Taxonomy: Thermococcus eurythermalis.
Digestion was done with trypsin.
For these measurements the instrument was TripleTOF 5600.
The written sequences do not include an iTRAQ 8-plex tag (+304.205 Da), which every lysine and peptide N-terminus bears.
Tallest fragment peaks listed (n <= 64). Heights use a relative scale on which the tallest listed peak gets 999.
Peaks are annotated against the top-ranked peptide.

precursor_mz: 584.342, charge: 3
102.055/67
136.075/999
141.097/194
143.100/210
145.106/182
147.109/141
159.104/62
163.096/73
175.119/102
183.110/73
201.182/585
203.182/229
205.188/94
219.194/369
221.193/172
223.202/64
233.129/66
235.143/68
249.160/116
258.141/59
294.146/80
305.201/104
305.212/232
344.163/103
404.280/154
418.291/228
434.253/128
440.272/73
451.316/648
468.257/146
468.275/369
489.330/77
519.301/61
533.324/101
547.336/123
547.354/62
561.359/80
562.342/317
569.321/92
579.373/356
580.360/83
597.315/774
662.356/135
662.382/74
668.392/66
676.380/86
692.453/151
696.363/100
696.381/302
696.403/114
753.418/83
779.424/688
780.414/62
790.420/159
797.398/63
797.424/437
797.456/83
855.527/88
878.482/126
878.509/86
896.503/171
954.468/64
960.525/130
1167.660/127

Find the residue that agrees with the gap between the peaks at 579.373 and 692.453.
Peak-to-peak difference 113.080; matches leucine or isoleucine (L/I), residue mass 113.084.

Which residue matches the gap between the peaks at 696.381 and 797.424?
The gap is 101.043, which matches threonine (T), residue mass 101.048.

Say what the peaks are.
* 451.316 = y_1
* 579.373 = y_2
* 692.453 = y_3
* 855.527 = y_4
* 468.275 = b_1
* 597.315 = b_2
* 696.381 = b_3
* 797.424 = b_4
* 896.503 = b_5
* 561.359 = y_2-H2O
* 562.342 = y_2-NH3
* 779.424 = b_4-H2O
* 878.482 = b_5-H2O
* 440.272 = a_1
* 569.321 = a_2
* 668.392 = a_3
* 102.055 = immonium E
* 136.075 = immonium Y
* 305.212 = cleaved tag

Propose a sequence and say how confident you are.
YEVTVYLQK
Assignment confidence: confident, 99%
Other candidates: n/a

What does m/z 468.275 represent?
m/z 468.275 is due to b_1, that is, the first residue (Y), charge 1+.

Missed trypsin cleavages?
No site was missed.